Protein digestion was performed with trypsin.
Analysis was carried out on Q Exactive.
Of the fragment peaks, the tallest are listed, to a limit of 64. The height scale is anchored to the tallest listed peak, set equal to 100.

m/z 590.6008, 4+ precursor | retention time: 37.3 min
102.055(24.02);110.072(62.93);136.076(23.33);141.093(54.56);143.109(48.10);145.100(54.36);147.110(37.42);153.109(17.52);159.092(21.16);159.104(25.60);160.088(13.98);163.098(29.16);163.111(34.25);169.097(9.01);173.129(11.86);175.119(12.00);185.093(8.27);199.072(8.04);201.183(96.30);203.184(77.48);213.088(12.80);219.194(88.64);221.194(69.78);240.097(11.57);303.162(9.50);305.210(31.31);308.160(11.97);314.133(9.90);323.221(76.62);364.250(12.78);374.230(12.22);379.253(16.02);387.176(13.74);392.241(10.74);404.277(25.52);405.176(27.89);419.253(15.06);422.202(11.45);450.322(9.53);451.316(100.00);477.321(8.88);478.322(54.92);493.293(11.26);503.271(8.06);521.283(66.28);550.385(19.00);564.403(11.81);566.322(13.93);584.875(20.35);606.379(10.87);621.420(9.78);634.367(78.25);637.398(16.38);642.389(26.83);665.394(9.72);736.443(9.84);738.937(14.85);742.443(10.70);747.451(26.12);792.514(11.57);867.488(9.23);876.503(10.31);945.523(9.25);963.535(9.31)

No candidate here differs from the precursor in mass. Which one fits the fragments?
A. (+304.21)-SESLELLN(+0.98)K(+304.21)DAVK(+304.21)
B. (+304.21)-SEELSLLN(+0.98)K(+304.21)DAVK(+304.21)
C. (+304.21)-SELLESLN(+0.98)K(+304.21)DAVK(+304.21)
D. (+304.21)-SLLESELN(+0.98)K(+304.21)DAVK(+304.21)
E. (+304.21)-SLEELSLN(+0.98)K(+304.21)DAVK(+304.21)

Select C ((+304.21)-SELLESLN(+0.98)K(+304.21)DAVK(+304.21)). Matched b and y ions by option: 9 for A, 9 for B, 13 for C, 9 for D and 11 for E.

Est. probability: 0.99
Ions assigned: {"451.316": "y1+", "634.367": "b3+", "521.283": "b2+", "305.210": "whole tag", "642.389": "y6++", "747.451": "b4+", "102.055": "imm. E", "584.875": "y5++", "550.385": "y2+", "364.250": "a1+", "493.293": "a2+", "606.379": "a3+", "392.241": "b1+", "742.443": "y8++", "876.503": "b5+", "736.443": "y4+", "621.420": "y3+", "963.535": "b6+", "945.523": "b6-H2O+", "503.271": "b2-H2O+"}